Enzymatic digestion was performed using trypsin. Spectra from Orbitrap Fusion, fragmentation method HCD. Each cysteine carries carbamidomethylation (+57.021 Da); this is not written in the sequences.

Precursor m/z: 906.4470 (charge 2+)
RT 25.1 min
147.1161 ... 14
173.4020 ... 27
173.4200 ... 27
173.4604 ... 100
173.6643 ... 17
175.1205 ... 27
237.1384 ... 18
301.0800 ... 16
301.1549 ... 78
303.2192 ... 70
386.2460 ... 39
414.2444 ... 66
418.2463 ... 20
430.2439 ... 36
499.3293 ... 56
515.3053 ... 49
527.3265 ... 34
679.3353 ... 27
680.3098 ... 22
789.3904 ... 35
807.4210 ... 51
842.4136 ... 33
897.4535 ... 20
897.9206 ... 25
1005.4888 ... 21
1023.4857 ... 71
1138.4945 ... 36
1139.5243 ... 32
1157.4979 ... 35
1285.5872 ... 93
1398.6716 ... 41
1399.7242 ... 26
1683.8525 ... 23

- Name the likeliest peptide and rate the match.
  KGDIIFDTDEYPN(deam)RK
Assignment confidence: 99%

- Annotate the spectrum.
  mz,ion
147.1161,y(1)+
301.1549,b(3)+
303.2192,y(2)+
386.2460,a(4)+
414.2444,b(4)+
418.2463,y(3)+
499.3293,a(5)+
515.3053,y(4)+
527.3265,b(5)+
789.3904,y(6)-H2O+
842.4136,y(14)++
897.4535,precursor-H2O++
1023.4857,y(8)+
1285.5872,y(10)+
1398.6716,y(11)+

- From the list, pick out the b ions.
  b3, b4 and b5.

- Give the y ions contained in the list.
  y1, y2, y3, y4, y8, y10, y11 and y14.

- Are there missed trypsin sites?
  Yes, 2; the enzyme did not cut after K1 and R14.

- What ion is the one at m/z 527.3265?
  Identity of m/z 527.3265: b(5)+ - the first 5 residues (KGDII), charge 1+.